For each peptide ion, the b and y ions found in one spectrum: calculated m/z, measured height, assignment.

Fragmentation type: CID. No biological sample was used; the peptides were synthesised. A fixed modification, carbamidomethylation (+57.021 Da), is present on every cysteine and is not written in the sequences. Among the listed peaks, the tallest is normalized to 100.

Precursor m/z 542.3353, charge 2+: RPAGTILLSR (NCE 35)
175.119 15 y1
242.137 1 b5++
254.161 4 b2
262.151 4 y2
298.679 1 b6++
301.205 1 y5++
325.198 1 b3
351.729 1 y6++
355.221 4 b7++
375.235 4 y3
380.240 1 y7++
382.220 1 b4
411.763 5 b8++
455.279 8 b9++
464.285 13 y9++
483.267 3 b5
488.319 9 y4
596.352 15 b6
601.403 6 y5
702.451 3 y6
709.436 32 b7
759.472 15 y7
822.520 29 b8
830.509 17 y8
909.552 32 b9
927.562 100 y9

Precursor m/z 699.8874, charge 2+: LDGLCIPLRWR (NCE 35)
229.118 1 b2
286.140 1 b3
361.198 1 y2
364.222 1 y5++
399.224 1 b4
420.764 1 y6++
500.779 1 y7++
517.299 1 y3
519.792 1 b9++
557.321 1 y8++
559.254 1 b5
585.832 100 y9++
612.832 1 b10++
630.383 1 y4
643.345 1 y10++
672.339 3 b6
727.436 3 y5
769.391 1 b7
840.520 1 y6
882.475 1 b8
1000.551 1 y7
1038.576 1 b9
1113.635 1 y8
1170.656 1 y9
1224.656 2 b10
1285.683 1 y10

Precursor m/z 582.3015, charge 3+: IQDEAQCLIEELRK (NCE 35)
242.150 5 b2
273.174 1 y4++
303.214 1 y2
357.177 1 b3
394.237 1 y6++
416.298 1 y3
450.779 1 y7++
486.219 1 b4
530.795 1 y8++
557.257 1 b5
594.824 1 y9++
630.342 5 y10++
674.383 1 y5
694.864 8 y11++
752.377 100 y12++
787.467 1 y6
799.896 1 b13++
816.406 15 y13++
845.346 1 b7
900.551 1 y7
958.430 1 b8
1060.582 1 y8
1071.514 1 b9
1188.641 1 y9
1200.557 1 b10
1259.678 1 y10
1329.599 1 b11
1442.683 1 b12

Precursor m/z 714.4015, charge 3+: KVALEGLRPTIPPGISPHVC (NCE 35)
208.092 1 y3++
228.171 2 b2
271.171 1 b5++
278.117 9 y2
299.208 1 b3
300.134 1 y5++
356.224 1 b7++
356.676 1 y6++
385.187 1 y7++
412.292 3 b4
415.176 4 y3
433.713 5 y8++
434.274 8 b8++
482.801 79 b9++
512.229 12 y4
533.324 4 b10++
541.334 5 b5
589.866 19 b11++
598.356 2 b6
599.261 8 y5
638.393 18 b12++
712.345 1 y6
715.430 1 b14++
715.882 1 y13++
769.366 5 y7
771.972 12 b15++
772.424 12 y14++
800.935 22 y15++
815.488 16 b16++
864.014 5 b17++
865.456 33 y16++
866.419 32 y8
867.541 15 b8
921.998 24 y17++
932.544 51 b18++
957.517 100 y18++
963.472 40 y9
964.594 20 b9
982.078 29 b19++
1007.051 72 y19++
1065.641 2 b10
1076.556 1 y10
1177.603 1 y11
1178.726 39 b11
1274.656 3 y12
1275.778 2 b12
1372.831 1 b13
1429.853 1 b14
1430.757 1 y13
1542.937 1 b15
1543.841 1 y14
1600.863 1 y15
1629.969 1 b16
1727.021 1 b17

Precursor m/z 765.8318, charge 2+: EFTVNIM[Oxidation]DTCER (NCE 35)
277.118 2 b2
304.162 3 y2
378.166 4 b3
414.155 1 y6++
464.192 14 y3
470.697 2 y7++
477.234 2 b4
527.718 8 y8++
565.240 14 y4
577.252 6 y9++
591.277 4 b5
627.776 24 y10++
680.267 32 y5
701.310 3 y11++
704.361 8 b6
827.302 80 y6
851.397 4 b7
940.386 32 y7
966.424 4 b8
1054.429 100 y8
1067.471 3 b9
1153.498 15 y9
1227.502 1 b10
1254.545 8 y10
1356.545 2 b11

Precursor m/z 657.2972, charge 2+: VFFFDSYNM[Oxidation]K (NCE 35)
247.144 23 b2
294.148 2 y2
329.647 1 y5++
394.213 18 b3
408.191 12 y3
460.695 1 y7++
534.229 36 y8++
541.281 8 b4
571.254 9 y4
607.763 13 y9++
743.340 4 b6
773.313 43 y6
906.403 7 b7
920.382 54 y7
1020.446 2 b8
1067.450 100 y8
1167.482 3 b9
1214.519 3 y9

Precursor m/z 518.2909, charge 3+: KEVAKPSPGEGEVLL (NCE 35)
179.110 1 b3++
245.186 10 y2
258.145 1 b2
278.676 1 b5++
327.203 1 b6++
344.254 1 y3
357.213 1 b3
419.245 1 b8++
428.250 2 b4
447.756 1 b9++
512.277 1 b10++
530.318 1 y5
540.788 1 b11++
556.345 1 b5
563.311 1 y11++
598.830 1 y12++
605.309 10 b12++
648.364 1 y13++
653.398 1 b6
654.843 81 b13++
659.361 1 y6
711.385 100 b14++
716.383 1 y7
740.430 1 b7
813.435 1 y8
837.483 1 b8
894.504 1 b9
900.467 1 y9
997.520 1 y10
1023.547 1 b10
1080.568 1 b11
1125.615 1 y11
1209.611 1 b12

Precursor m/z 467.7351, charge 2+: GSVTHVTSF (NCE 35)
145.061 1 b2
166.086 57 y1
244.129 5 b3
253.118 78 y2
291.156 1 b6++
341.680 1 b7++
345.177 4 b4
346.174 1 y6++
354.166 15 y3
385.196 15 b8++
395.708 17 y7++
439.224 4 y8++
453.234 7 y4
482.236 5 b5
581.304 23 b6
590.293 7 y5
682.352 100 b7
691.341 23 y6
769.384 81 b8
790.409 11 y7

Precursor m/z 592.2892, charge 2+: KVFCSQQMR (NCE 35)
175.119 1 y1
228.171 4 b2
268.138 1 b4++
306.159 4 y2
325.158 1 y5++
375.239 3 b3
405.173 2 y6++
434.218 6 y3
439.713 1 b7++
478.707 12 y7++
505.233 1 b8++
528.242 4 y8++
535.270 3 b4
562.277 8 y4
622.302 1 b5
649.309 23 y5
750.360 2 b6
809.339 33 y6
878.419 3 b7
956.408 100 y7
1009.459 5 b8
1055.476 43 y8

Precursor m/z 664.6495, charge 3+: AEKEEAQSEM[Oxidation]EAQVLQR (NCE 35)
201.087 1 b2
208.634 1 y3++
258.169 2 y4++
294.137 1 b5++
303.178 37 y2
322.198 2 y5++
329.182 5 b3
357.716 2 y6++
393.685 3 b7++
416.262 81 y3
422.238 3 y7++
437.201 2 b8++
458.225 12 b4
495.755 29 y8++
501.722 9 b9++
515.330 61 y4
560.277 8 y9++
575.240 20 b10++
587.267 23 b5
603.793 44 y10++
639.761 47 b11++
643.389 100 y5
658.304 12 b6
667.822 1 y11++
675.280 19 b12++
703.341 17 y12++
714.426 39 y6
739.309 57 b13++
767.862 4 y13++
786.363 43 b7
788.843 80 b14++
832.383 7 y14++
843.468 33 y7
845.385 77 b15++
873.395 9 b8
896.431 15 y15++
909.415 74 b16++
960.952 2 y16++
990.504 23 y8
1002.437 20 b9
1119.546 3 y9
1149.473 6 b10
1206.578 3 y10
1278.515 3 b11
1349.553 7 b12
1477.611 1 b13
1689.764 1 b15

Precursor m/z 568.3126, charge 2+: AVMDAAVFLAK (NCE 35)
171.113 7 b2
218.150 5 y2
302.153 5 b3
331.234 8 y3
360.226 1 y7++
417.180 7 b4
478.302 31 y4
483.260 74 y9++
488.217 18 b5
532.794 3 y10++
559.254 32 b6
577.371 17 y5
648.408 30 y6
658.323 25 b7
719.445 15 y7
805.391 8 b8
834.472 36 y8
918.475 10 b9
965.512 100 y9
989.512 9 b10
1064.581 1 y10

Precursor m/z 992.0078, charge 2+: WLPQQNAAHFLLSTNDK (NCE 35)
300.171 1 b2
376.183 1 y3
397.223 1 b3
469.253 1 y8++
477.230 1 y4
525.282 1 b4
564.262 6 y5
573.301 1 y10++
597.296 1 b10++
653.341 1 b5
677.346 4 y6
767.383 1 b6
790.430 3 y7
793.900 1 y14++
804.420 1 b14++
838.421 1 b7
842.426 100 y15++
861.442 1 b15++
898.968 2 y16++
909.458 1 b8
918.955 1 b16++
937.499 5 y8
1046.517 2 b9
1074.558 4 y9
1145.595 3 y10
1193.585 2 b10
1216.632 2 y11
1306.669 3 b11
1330.675 3 y12
1419.753 4 b12
1458.734 1 y13
1506.785 1 b13
1586.792 1 y14
1607.833 1 b14
1683.845 2 y15
1721.876 1 b15
1836.903 1 b16